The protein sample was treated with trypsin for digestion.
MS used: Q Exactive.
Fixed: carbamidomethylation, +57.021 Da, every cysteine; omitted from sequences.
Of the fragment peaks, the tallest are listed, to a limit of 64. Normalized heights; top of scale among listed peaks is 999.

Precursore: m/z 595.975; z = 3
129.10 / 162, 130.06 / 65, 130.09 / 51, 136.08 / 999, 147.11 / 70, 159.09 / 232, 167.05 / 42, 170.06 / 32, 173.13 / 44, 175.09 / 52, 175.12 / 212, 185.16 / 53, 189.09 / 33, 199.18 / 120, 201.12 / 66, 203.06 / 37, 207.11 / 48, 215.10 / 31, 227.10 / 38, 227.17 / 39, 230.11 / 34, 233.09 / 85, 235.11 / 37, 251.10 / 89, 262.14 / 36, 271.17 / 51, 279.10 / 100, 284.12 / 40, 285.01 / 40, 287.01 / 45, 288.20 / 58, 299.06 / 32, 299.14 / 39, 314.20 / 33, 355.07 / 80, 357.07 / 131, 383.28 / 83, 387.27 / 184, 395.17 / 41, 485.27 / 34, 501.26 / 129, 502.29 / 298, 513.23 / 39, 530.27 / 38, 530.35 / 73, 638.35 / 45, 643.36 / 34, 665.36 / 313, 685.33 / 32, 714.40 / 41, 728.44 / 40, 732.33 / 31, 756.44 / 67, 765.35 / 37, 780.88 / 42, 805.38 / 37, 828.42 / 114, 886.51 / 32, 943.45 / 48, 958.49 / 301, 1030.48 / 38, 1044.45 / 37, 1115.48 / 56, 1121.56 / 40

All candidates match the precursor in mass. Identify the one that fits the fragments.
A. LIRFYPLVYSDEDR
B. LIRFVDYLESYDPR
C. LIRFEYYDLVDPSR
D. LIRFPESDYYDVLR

Answer: D (LIRFPESDYYDVLR).

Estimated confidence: near certain
Explained peaks: 136.08: imm Y | 175.12: y1 | 199.18: a2 | 203.06: internal SD | 215.10: internal DV | 227.10: internal PE | 227.17: b2 | 251.10: internal DY-CO | 271.17: y2-NH3 | 279.10: internal DY | 288.20: y2 | 314.20: b5++ | 383.28: b3 | 387.27: y3 | 485.27: y4-NH3 | 502.29: y4 | 530.27: internal RFPE | 530.35: b4 | 665.36: y5 | 728.44: a6 | 756.44: b6 | 828.42: y6 | 943.45: y7 | 958.49: b8 | 1030.48: y8 | 1121.56: b9